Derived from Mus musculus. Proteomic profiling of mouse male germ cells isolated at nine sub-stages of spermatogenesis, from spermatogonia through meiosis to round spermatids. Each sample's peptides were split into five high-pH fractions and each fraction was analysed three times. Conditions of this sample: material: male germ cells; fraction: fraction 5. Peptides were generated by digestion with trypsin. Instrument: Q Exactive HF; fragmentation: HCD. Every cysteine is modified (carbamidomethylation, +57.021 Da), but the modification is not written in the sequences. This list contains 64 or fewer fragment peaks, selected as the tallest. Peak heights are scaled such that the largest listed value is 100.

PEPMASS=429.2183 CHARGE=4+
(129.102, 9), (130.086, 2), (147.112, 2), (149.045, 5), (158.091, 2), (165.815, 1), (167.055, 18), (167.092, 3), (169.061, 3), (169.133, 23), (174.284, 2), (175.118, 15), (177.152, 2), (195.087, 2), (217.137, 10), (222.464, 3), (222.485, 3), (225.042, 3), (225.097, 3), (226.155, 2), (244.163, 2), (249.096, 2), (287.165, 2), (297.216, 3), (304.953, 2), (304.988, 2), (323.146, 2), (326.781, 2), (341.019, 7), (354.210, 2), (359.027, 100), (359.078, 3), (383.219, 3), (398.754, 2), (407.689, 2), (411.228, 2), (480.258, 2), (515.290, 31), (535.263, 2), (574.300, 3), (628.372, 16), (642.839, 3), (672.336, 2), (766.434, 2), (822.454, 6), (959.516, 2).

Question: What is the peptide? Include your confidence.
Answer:
1. IMGQHSTHGHISGPVR | 0.99

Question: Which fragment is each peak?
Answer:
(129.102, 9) ?, (130.086, 2) ?, (147.112, 2) ?, (149.045, 5) ?, (158.091, 2) y1-NH3, (165.815, 1) ?, (167.055, 18) ?, (167.092, 3) ?, (169.061, 3) ?, (169.133, 23) ?, (174.284, 2) ?, (175.118, 15) y1, (177.152, 2) ?, (195.087, 2) ?, (217.137, 10) a2, (222.464, 3) ?, (222.485, 3) ?, (225.042, 3) ?, (225.097, 3) ?, (226.155, 2) ?, (244.163, 2) ?, (249.096, 2) ?, (287.165, 2) ?, (297.216, 3) ?, (304.953, 2) ?, (304.988, 2) ?, (323.146, 2) int. GQH, (326.781, 2) ?, (341.019, 7) ?, (354.210, 2) y3-NH3, (359.027, 100) ?, (359.078, 3) ?, (383.219, 3) y7^2, (398.754, 2) ?, (407.689, 2) ?, (411.228, 2) y4-NH3, (480.258, 2) y9^2, (515.290, 31) y5, (535.263, 2) ?, (574.300, 3) y11^2, (628.372, 16) y6, (642.839, 3) ?, (672.336, 2) ?, (766.434, 2) ?, (822.454, 6) y8, (959.516, 2) y9.

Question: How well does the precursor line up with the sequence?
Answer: Theory gives m/z 429.2205; the error is then -5.1 ppm.

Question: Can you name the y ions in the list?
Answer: y1, y5, y6, y7, y8, y9 and y11.

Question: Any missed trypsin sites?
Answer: No missed sites.

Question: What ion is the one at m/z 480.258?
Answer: m/z 480.258 is labelled y9^2, which refers to the last 9 residues (HGHISGPVR), charge 2+.